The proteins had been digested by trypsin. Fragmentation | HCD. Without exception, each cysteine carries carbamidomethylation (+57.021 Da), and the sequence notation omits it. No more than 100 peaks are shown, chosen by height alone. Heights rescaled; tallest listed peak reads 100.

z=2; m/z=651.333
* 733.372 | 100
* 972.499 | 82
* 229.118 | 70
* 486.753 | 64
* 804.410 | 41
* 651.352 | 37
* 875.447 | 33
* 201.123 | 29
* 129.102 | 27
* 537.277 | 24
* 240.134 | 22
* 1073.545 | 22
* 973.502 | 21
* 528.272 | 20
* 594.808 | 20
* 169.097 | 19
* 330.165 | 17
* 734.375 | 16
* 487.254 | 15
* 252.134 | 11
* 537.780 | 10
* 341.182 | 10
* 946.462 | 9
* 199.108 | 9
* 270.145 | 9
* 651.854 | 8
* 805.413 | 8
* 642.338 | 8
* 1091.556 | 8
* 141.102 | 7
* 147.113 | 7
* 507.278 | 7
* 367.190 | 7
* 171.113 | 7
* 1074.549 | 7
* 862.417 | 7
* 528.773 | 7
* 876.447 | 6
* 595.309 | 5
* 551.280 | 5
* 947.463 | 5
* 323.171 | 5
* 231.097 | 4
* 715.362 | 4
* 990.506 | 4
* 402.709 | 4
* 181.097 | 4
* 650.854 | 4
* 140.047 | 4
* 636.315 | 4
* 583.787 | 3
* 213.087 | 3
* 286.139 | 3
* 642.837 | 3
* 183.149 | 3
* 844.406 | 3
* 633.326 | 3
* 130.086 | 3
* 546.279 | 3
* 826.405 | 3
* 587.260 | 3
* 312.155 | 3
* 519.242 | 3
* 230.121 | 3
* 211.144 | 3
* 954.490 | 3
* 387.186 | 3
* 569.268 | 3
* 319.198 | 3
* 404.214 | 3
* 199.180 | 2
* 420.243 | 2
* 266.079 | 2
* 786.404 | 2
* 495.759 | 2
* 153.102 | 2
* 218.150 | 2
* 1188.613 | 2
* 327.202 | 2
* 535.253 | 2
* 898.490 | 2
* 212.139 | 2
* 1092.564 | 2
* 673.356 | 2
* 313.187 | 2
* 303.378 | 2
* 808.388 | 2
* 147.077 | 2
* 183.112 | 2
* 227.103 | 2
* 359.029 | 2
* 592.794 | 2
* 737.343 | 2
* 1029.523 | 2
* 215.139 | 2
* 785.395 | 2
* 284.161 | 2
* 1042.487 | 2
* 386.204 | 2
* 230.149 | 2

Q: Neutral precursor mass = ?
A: That works out to 1300.651 Da: (m/z − 1.00728) × 2.

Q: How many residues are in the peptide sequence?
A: 13 amino acid residues.

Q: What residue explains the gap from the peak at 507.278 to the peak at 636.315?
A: The gap is 129.037, which matches glutamate (E), residue mass 129.043.

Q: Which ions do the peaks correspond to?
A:
* 129.102 = y1-H2O
* 130.086 = y1-NH3
* 141.102 = int(PA-CO)
* 147.113 = y1
* 169.097 = int(PA)
* 171.113 = int(TP-CO)
* 181.097 = int(TP-H2O)
* 199.108 = int(TP)
* 201.123 = a2
* 213.087 = int(ET-H2O)
* 218.150 = y2
* 227.103 = int(PE)
* 229.118 = b2
* 230.121 = b2 isotope
* 231.097 = int(ET)
* 240.134 = int(PAA)
* 252.134 = int(TPA-H2O)
* 270.145 = int(TPA)
* 312.155 = b3-H2O
* 319.198 = y3
* 330.165 = b3
* 341.182 = int(TPAA)
* 367.190 = y7++
* 402.709 = y8++
* 420.243 = y4
* 486.753 = y10++
* 487.254 = y10++ isotope
* 507.278 = y5
* 528.272 = y11-H2O++
* 528.773 = y11-H2O++ isotope
* 537.277 = y11++
* 537.780 = y11++ isotope
* 551.280 = b6-H2O
* 592.794 = y12-H2O++
* 636.315 = y6
* 715.362 = y7-H2O
* 733.372 = y7
* 734.375 = y7 isotope
* 786.404 = y8-H2O
* 804.410 = y8
* 805.413 = y8 isotope
* 875.447 = y9
* 876.447 = y9 isotope
* 954.490 = y10-H2O
* 972.499 = y10
* 973.502 = y10 isotope
* 1073.545 = y11
* 1074.549 = y11 isotope

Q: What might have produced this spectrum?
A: VETPAAPESTTAK
Confidence: 0.99